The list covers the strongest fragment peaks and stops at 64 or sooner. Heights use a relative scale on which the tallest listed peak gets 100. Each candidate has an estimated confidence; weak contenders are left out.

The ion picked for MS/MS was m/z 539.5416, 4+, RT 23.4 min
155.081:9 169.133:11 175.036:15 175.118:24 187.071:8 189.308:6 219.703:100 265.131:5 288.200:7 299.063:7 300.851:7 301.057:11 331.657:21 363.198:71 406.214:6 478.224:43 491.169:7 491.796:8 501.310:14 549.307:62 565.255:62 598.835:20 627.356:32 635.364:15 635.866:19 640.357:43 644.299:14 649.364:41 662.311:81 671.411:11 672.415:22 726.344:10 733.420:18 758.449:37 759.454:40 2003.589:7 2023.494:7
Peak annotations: 175.12 y_1 | 331.66 y_6 2+ | 363.20 y_3 | 478.22 y_4 | 491.80 b_9 2+ | 549.31 b_10 2+ | 565.26 y_5 | 598.84 b_11 2+ | 640.36 b_12-H2O 2+ | 644.30 y_6-H2O | 649.36 b_12 2+ | 662.31 y_6
Candidates:
1) SGLRIGRIEDVTPVPSDSTR, 0.90
Monoisotopic mass: 2154.1393 Da
Precursor error: -0.9 ppm
Share of listed intensity explained: 53%
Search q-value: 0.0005
Measured neutral mass: 2154.137 Da

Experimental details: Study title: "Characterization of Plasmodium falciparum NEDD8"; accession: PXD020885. organism=Saccharomyces cerevisiae. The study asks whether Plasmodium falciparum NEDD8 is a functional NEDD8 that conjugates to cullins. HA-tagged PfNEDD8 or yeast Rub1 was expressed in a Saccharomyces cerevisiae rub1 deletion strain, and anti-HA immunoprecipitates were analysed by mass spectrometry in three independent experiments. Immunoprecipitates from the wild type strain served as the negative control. Sample conditions: strain: BY4741; material: anti-HA immunoprecipitate of cell lysate; genotype: wild type; treatment: anti-HA immunoprecipitation; medium: YPD; extract: in-gel tryptic digest. The protease used was trypsin. Instrument used: Q Exactive HF. Fragmentation used: HCD.